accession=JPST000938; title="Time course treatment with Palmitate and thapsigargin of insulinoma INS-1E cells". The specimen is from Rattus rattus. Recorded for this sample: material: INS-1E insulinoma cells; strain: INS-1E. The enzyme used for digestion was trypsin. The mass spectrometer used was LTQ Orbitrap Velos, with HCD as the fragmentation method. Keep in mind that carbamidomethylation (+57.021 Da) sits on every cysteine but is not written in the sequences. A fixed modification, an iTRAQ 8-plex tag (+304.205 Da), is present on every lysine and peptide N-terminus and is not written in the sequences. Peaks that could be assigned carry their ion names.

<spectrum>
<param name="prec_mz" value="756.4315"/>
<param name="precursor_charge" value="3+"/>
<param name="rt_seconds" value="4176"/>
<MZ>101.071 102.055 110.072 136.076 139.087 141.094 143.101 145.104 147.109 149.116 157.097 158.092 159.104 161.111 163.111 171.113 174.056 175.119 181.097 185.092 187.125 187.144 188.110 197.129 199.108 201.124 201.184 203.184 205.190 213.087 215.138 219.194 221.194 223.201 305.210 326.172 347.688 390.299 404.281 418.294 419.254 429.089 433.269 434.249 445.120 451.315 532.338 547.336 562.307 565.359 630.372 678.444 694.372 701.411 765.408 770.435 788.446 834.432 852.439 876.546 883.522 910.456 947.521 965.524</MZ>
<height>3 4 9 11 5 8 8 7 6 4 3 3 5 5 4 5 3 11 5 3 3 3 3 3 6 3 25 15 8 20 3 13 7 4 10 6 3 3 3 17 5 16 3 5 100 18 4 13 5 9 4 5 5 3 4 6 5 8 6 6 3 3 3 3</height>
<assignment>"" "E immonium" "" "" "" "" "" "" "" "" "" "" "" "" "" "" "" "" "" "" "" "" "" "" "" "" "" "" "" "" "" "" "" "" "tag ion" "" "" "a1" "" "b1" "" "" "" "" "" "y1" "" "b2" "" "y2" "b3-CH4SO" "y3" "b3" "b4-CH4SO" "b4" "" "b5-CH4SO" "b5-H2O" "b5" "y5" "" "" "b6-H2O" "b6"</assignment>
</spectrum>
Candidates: {"LEM(ox)ASLPDLTPTINK": "99%"}
Elemental formula: C86[13C]14H171N23[15N]2O31S
Theoretical neutral mass: 2266.2704 Da
Precursor mass error: +1.0 ppm
Protein: Laminin subunit beta 3 (Lamb3, A0ABK0LR79)
Position in protein: 812-826